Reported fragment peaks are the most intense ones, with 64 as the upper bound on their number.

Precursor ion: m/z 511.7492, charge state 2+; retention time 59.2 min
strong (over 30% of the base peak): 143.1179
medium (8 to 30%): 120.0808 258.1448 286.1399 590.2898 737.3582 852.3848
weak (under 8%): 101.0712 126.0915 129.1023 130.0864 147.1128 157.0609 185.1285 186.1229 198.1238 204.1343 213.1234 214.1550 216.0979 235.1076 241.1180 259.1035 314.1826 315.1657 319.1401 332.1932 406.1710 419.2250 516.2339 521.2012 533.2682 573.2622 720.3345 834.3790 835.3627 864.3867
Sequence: (cam)-LDFGNSQGK (probable, 85%)
Matched intensity: 89%
Bonds covered: 8 of 8
Source protein: Gamma-glutamylcyclotransferase (GGCT, O75223)
Protein positions: 51-59
Measured neutral mass: 1021.484 Da
Residues the ladder does not order: none
Peaks accounted for:
Imm-Q: 101.0712
Imm-F: 120.0808
y1-H2O: 129.1023
y1-NH3: 130.0864
a1: 143.1179
y1: 147.1128
y2-H2O: 186.1229
y2: 204.1343
int(SQ): 216.0979
a2: 258.1448
int(GNS): 259.1035
b2: 286.1399
y3-H2O: 314.1826
y3-NH3: 315.1657
int(FGN): 319.1401
y3: 332.1932
int(FGNS): 406.1710
y4: 419.2250
y5: 533.2682
y6-NH3: 573.2622
y6: 590.2898
y7-NH3: 720.3345
y7: 737.3582
y8-H2O: 834.3790
y8-NH3: 835.3627
y8: 852.3848

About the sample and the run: Sample: Homo sapiens. Experimental condition: material: skin stratum corneum (tape strip); clinical group: normal skin. Protein cleavage by trypsin. Fragmentation was carried out by HCD, with Q Exactive as the instrument.